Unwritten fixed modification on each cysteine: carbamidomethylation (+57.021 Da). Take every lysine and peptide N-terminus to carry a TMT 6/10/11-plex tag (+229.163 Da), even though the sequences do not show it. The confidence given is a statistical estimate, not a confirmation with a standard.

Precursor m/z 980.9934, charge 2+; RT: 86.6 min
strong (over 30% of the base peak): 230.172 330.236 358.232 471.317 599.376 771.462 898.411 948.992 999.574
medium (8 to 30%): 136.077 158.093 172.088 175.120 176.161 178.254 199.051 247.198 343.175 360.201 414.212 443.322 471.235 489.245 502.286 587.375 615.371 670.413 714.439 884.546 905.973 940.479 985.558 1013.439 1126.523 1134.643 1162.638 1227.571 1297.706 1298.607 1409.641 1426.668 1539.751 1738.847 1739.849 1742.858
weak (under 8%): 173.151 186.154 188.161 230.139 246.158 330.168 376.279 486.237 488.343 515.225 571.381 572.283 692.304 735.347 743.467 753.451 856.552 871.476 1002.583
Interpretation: QIQATIDYYM[Oxidation]ENAR (confidence 0.99)
PTMs: oxidation on M10; Calculated monoisotopic mass: 1959.9563 Da; Mass error: +8.1 ppm; Explained intensity: 74%; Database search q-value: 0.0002; Source protein: LL-diaminopimelate aminotransferase (dapL, Q18T09); Position in protein: 314-327; Protein's organism: Desulfitobacterium hafniense; Observed mass: 1959.972 Da; Residues whose order the peaks leave open: Y9-M10
Fragment matches:
136.08	Y immonium
158.09	y1-NH3+
175.12	y1+
230.17	cleaved tag
246.16	y2+
330.17	TID internal
330.24	a1+
343.18	y3-NH3+
358.23	b1+
360.20	y3+
443.32	a2+
471.24	y4-H2O+
471.32	b2+
489.25	y4+
571.38	a3+
572.28	y5-CH4SO+
599.38	b3+
670.41	b4+
735.35	y6-CH4SO+
743.47	a5+
753.45	b5-H2O+
771.46	b5+
856.55	a6+
884.55	b6+
898.41	y7-CH4SO+
948.99	precursor-CH4SO++
999.57	b7+
1013.44	y8-CH4SO+
1126.52	y9-CH4SO+
1134.64	a8+
1162.64	b8+
1227.57	y10-CH4SO+
1298.61	y11-CH4SO+
1426.67	y12-CH4SO+
1539.75	y13-CH4SO+

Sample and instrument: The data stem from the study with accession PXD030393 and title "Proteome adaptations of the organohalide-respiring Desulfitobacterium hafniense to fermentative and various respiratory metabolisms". Species of origin: Desulfitobacterium hafniense DCB-2. Proteolytic enzyme: trypsin. Measured on Orbitrap Fusion Lumos (HCD).